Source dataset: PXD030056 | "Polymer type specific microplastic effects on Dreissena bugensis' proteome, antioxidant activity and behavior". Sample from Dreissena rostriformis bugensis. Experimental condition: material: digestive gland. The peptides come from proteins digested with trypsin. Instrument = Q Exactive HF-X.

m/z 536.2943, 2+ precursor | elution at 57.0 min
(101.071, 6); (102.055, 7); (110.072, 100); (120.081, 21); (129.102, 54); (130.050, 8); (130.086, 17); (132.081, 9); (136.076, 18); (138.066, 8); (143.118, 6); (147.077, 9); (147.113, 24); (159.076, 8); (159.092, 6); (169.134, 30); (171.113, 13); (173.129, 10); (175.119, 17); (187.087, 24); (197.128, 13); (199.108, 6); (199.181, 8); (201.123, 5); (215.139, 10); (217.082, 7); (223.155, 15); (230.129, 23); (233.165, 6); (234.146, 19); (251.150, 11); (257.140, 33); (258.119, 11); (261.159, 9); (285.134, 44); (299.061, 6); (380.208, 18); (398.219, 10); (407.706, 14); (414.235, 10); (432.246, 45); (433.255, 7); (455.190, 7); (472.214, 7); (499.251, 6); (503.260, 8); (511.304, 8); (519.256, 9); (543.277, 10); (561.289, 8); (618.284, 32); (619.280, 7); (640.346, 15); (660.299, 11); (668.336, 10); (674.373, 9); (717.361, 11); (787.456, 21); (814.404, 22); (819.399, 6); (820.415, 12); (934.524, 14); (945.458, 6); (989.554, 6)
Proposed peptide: HFLIEPTSK
Probability: 99%
Chemical formula: C50H78N12O14; Calculated monoisotopic mass: 1070.5760 Da; Backbone bonds with an ion: 7 of 8; From protein: SH2 domain-containing protein (DPMN_187075, A0A9D4DNT6); Protein positions: 286-294
Annotation: y1 147.113, y2 234.146, y4 432.246, y5 561.289, y6 674.373, y7 787.456, y8 934.524, b2 285.134, b3 398.219, b4 511.304, b5 640.346, y1-H2O 129.102, y1-NH3 130.086, y4-H2O 414.235, y5-H2O 543.277, b3-H2O 380.208, a2 257.140, internal-PT-CO 171.113, internal-PT 199.108, internal-FL-CO 233.165, internal-FL 261.159, immonium E 102.055, immonium H 110.072, immonium F 120.081